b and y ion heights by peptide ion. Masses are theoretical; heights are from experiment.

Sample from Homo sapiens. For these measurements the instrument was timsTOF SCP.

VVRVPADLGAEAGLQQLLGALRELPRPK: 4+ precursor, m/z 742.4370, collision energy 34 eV
```
(355.245, 485) <b3+>
(425.761, 745) <b8++>
(454.272, 573) <b9++>
(454.314, 561) <b4+>
(489.790, 497) <b10++>
(554.311, 426) <b11++>
(568.849, 532) <y10++>
(589.830, 455) <b12++>
(618.341, 863) <b13++>
(622.404, 77) <b6+>
(625.391, 680) <y11++>
(681.933, 656) <y12++>
(737.430, 491) <b7+>
(738.912, 378) <b15++>
(745.962, 449) <y13++>
(809.991, 497) <y14++>
(850.515, 177) <b8+>
(895.044, 561) <y16++>
(895.547, 999) <y7+>
(907.536, 491) <b9+>
(930.562, 53) <y17++>
(978.573, 378) <b10+>
(995.084, 709) <y18++>
(1107.616, 278) <b11+>
```

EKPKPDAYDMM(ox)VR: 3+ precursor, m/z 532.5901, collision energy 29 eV
```
(274.187, 553) <y2+>
(552.263, 563) <y4+>
(557.239, 999) <y9++>
(621.286, 46) <y10++>
(661.791, 466) <b11++>
(667.290, 133) <y5+>
(669.813, 686) <y11++>
(766.409, 215) <b7+>
(830.354, 210) <y6+>
(901.391, 681) <y7+>
(1016.418, 379) <y8+>
(1113.470, 461) <y9+>
```

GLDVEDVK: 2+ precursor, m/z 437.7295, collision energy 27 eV
```
(246.181, 999) <y2+>
(286.140, 353) <b3+>
(361.208, 879) <y3+>
(385.208, 623) <b4+>
(490.251, 901) <y4+>
(589.319, 811) <y5+>
(704.346, 946) <y6+>
```

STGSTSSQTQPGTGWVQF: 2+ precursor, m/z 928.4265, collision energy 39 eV
```
(294.145, 420) <y2+>
(393.213, 999) <y3+>
(434.188, 298) <b5+>
(579.293, 380) <y4+>
(608.252, 434) <b7+>
(636.314, 41) <y5+>
(736.311, 959) <b8+>
(737.362, 285) <y6+>
(794.383, 276) <y7+>
(837.358, 515) <b9+>
(891.436, 786) <y8+>
(965.417, 588) <b10+>
(1019.495, 194) <y9+>
(1119.491, 199) <b12+>
(1120.542, 312) <y10+>
(1220.539, 511) <b13+>
(1248.601, 208) <y11+>
(1277.560, 122) <b14+>
(1335.633, 149) <y12+>
(1562.708, 258) <b16+>
```

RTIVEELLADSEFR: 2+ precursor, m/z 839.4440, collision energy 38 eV
```
(322.187, 999) <y2+>
(451.230, 511) <y3+>
(538.262, 738) <y4+>
(837.410, 545) <y7+>
(1079.537, 216) <y9+>
```

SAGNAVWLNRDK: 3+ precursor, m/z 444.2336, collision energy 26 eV
```
(401.178, 734) <b5+>
(532.284, 609) <y4+>
(535.281, 367) <b10++>
(586.812, 944) <y10++>
(645.368, 999) <y5+>
(686.326, 624) <b7+>
(831.447, 695) <y6+>
(930.516, 734) <y7+>
```

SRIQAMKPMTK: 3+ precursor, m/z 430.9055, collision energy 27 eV
```
(244.140, 999) <b2+>
(357.224, 942) <b3+>
(379.201, 695) <y3+>
(476.254, 799) <y4+>
(485.283, 666) <b4+>
(522.278, 476) <b9++>
(604.349, 333) <y5+>
(687.361, 619) <b6+>
(806.426, 638) <y7+>
(815.456, 657) <b7+>
```

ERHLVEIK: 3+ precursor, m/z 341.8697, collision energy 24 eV
```
(286.151, 963) <b2+>
(382.706, 999) <b6++>
(389.239, 496) <y3+>
(423.210, 582) <b3+>
(488.308, 575) <y4+>
(536.294, 841) <b4+>
```

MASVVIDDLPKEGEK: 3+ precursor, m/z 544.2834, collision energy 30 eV
```
(290.117, 647) <b3+>
(333.177, 654) <y3+>
(572.298, 999) <y10++>
(585.315, 826) <b11++>
(590.314, 597) <y5+>
(621.832, 201) <y11++>
(671.367, 848) <y12++>
(687.367, 719) <y6+>
(714.883, 812) <y13++>
(800.451, 575) <y7+>
(831.392, 712) <b8+>
(915.478, 280) <y8+>
(1030.505, 560) <y9+>
(1242.658, 323) <y11+>
```